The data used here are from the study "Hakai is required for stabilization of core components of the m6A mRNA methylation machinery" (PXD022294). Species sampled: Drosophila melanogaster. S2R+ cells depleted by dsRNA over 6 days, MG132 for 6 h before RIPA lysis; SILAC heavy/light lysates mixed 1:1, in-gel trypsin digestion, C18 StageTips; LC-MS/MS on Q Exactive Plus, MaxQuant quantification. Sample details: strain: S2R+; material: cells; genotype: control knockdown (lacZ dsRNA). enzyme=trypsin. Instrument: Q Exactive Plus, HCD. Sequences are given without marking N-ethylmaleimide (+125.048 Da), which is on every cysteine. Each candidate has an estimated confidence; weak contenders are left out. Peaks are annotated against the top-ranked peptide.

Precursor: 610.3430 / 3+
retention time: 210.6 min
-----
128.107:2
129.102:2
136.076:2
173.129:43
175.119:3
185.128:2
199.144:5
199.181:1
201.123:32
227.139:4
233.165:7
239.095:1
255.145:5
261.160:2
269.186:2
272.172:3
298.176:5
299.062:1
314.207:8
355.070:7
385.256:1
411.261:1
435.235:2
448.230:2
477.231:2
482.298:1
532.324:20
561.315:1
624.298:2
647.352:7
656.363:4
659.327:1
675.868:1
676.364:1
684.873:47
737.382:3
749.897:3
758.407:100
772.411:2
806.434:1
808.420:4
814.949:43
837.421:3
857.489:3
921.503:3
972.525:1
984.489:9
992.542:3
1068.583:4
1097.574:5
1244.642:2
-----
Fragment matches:
  173.129 a2
  175.119 y1
  201.123 b2
  233.165 IF-CO internal
  255.145 y2-NH3
  261.160 IF internal
  272.172 y2
  314.207 b3
  385.256 y3
  448.230 FGSR internal
  532.324 y4
  647.352 y5
  656.363 y11++
  675.868 y12-H2O++
  676.364 y12-NH3++
  684.873 y12++
  749.897 y13-NH3++
  758.407 y13++
  806.434 y14-NH3++
  814.949 y14++
  857.489 y7
  972.525 b9
  1068.583 y9
Candidate: SLIFGSRPNPLDFLPR, 0.99
PTMs: none; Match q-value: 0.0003